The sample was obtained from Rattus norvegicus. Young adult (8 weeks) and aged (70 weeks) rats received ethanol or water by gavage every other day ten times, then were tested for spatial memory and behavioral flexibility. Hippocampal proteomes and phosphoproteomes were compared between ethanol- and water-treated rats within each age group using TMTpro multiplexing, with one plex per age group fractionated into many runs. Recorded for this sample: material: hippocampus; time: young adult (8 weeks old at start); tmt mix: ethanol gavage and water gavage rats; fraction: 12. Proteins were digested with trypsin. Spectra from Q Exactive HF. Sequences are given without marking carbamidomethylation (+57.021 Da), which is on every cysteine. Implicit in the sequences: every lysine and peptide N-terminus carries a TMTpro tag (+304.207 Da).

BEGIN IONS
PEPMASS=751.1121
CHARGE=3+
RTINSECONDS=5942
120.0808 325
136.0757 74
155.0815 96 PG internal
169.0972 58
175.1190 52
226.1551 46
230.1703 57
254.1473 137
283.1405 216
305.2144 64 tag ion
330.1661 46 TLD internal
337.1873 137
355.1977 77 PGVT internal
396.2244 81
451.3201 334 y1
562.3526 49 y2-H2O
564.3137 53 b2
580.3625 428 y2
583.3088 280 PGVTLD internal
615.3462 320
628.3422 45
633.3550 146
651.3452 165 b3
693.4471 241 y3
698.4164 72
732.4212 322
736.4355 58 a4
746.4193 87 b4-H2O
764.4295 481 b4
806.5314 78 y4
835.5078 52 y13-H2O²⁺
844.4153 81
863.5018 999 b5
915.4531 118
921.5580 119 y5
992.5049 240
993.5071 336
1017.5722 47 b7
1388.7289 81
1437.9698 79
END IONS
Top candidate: CVSLVPGVTLDLIEK (0.99)
Elemental formula: C89[13C]14H177N19[15N]4O29S; Mass error: -0.4 ppm; Explained intensity: 55%; Bonds covered: 10 of 14; Source protein: Regulatory associated protein of MTOR, complex 1 (Rptor, D3ZDU2); Organism: Rattus norvegicus